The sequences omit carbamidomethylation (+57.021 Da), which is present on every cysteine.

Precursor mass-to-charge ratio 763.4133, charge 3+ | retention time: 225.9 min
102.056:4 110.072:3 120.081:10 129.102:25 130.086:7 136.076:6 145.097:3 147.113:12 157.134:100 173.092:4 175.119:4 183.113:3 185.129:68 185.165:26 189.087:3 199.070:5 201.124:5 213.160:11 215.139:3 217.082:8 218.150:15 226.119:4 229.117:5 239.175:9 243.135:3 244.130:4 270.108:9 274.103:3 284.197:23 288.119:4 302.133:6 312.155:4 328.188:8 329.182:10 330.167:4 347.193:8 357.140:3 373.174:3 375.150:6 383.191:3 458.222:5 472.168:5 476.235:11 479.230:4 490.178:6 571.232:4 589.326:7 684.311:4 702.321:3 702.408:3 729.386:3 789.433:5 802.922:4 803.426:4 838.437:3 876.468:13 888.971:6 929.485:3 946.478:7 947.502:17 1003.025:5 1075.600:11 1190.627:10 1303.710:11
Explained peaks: 147.113 is y1 +K | 218.150 is y2 +A | 347.193 is y3 +E | 476.235 is y4 +E | 702.408 is y6 +LI | 789.433 is y7 +S | 876.468 is y8 +S | 947.502 is y9 +A | 1075.600 is y10 +K | 1190.627 is y11 +D | 1303.710 is y12 +L | 802.922 is y15^2 +SDV | 838.437 is y16^2 +A | 888.971 is y17^2 +T | 946.478 is y18^2 +D | 1003.025 is y19^2 +L | 185.129 is b2 +AI | 284.197 is b3 +V | 129.102 is y1-H2O | 130.086 is y1-NH3 | 201.124 is y2-NH3 | 329.182 is y3-H2O | 330.167 is y3-NH3 | 458.222 is y4-H2O | 157.134 is a2 | 145.097 is internal TA-CO | 173.092 is internal TA | 185.165 is internal IV-CO | 189.087 is internal DT-CO | 199.070 is internal DT-H2O | 213.160 is internal IV | 215.139 is internal IE-CO | 217.082 is internal DT | 229.117 is internal LD | 243.135 is internal IE | 244.130 is internal DK | 270.108 is internal DTA-H2O | 274.103 is internal ASD | 288.119 is internal DTA | 302.133 is internal SDV | 328.188 is internal VLD | 373.174 is internal ASDV | 375.150 is internal DTAS | 102.056 is immonium E | 803.426 is y15^2 M+1
First choice: AIVLDTASDVLDKASSLIEEAK
Confidence: very strong
Modifications: none
Precursor mass error: +1.0 ppm
Intensity explained: 85%
Bond coverage: 17 of 21
Source protein: Talin-1 (TLN1, Q9Y490)
Location: 1149-1170
Taxon: Homo sapiens
Observed mass: 2287.218 Da
Residues whose order the peaks leave open: A1-I2, S8-V10

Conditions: Source organism: Homo sapiens. Sample details: material: primary fibroblasts; treatment: interleukin 1-beta; extract: cytoplasmic fraction; method: Q Exactive, data-dependent, label-free. The fragments were produced by HCD.